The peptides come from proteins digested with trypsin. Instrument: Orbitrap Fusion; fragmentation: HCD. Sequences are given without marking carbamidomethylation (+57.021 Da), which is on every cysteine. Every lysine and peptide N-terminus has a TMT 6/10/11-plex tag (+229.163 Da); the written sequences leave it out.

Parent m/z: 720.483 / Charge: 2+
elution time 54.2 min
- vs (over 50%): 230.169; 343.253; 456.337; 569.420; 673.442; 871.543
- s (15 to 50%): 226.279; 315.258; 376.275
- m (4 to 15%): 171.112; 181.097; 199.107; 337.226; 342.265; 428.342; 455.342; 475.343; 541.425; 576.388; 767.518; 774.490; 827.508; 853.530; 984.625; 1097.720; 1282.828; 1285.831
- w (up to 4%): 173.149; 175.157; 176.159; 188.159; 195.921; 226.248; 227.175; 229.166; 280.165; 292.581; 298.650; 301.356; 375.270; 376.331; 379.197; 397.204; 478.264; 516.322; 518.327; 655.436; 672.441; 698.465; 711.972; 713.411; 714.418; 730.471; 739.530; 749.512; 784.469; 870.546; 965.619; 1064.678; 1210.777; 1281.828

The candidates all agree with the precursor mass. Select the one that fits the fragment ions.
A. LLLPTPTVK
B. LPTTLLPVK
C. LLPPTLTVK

A; LLLPTPTVK. Matches (b and y ions) = 14 for A, 6 for B and 9 for C.

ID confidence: firm, 99%
Peaks accounted for: 171.112 -> int PT-28, 181.097 -> int PT-18, 199.107 -> int PT, 227.175 -> int LL, 230.169 -> intact tag, 315.258 -> a1, 337.226 -> y4^2+, 343.253 -> b1, 376.275 -> y1, 397.204 -> int PTPT, 428.342 -> a2, 456.337 -> b2, 475.343 -> y2, 541.425 -> a3, 569.420 -> b3, 576.388 -> y3, 655.436 -> y4-18, 673.442 -> y4, 711.972 -> p-17^2+, 739.530 -> a5, 749.512 -> b5-18, 767.518 -> b5, 774.490 -> y5, 853.530 -> y6-18, 871.543 -> y6, 965.619 -> b7, 984.625 -> y7, 1064.678 -> b8